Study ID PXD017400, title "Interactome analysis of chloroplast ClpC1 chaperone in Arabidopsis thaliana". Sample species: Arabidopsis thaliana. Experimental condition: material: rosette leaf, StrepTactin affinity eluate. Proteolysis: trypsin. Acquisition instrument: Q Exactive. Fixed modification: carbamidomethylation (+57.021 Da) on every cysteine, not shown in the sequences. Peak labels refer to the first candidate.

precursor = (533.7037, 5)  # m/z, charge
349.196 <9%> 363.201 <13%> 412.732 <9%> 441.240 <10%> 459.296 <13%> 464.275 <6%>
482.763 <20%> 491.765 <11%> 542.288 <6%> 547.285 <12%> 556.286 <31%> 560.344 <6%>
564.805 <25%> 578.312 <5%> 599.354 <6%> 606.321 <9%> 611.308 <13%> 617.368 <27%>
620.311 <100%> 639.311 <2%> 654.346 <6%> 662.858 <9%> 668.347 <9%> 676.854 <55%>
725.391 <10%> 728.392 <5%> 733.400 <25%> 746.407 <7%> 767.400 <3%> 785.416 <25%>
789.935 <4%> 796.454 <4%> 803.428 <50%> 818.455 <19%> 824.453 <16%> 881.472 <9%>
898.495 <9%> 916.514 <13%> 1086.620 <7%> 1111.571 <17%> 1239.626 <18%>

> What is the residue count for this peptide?
Length: 26 residues.

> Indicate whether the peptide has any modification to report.
No, none.

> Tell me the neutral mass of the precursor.
It comes to 2663.482 Da, via (m/z − 1.00728) × 5.

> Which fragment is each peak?
363.201: b6(2+), 412.732: b7(2+), 441.240: b8(2+), 459.296: y5, 464.275: b4, 482.763: b9-H2O(2+), 491.765: b9(2+), 547.285: b10-H2O(2+), 556.286: b10(2+), 560.344: y6, 578.312: b5, 599.354: y7-H2O, 611.308: b11-H2O(2+), 617.368: y7, 620.311: b11(2+), 668.347: b12-NH3(2+), 676.854: b12(2+), 725.391: b6, 728.392: y8-H2O, 733.400: b13(2+), 746.407: y8, 785.416: y9-H2O, 789.935: b14(2+), 803.428: y9, 818.455: b15(2+), 824.453: b7, 881.472: b8, 898.495: y10-H2O, 916.514: y10, 1086.620: y12, 1111.571: b10, 1239.626: b11

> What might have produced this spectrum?
1. RLGHNFVGTEQILLGLIGEGTGIAAK (99%)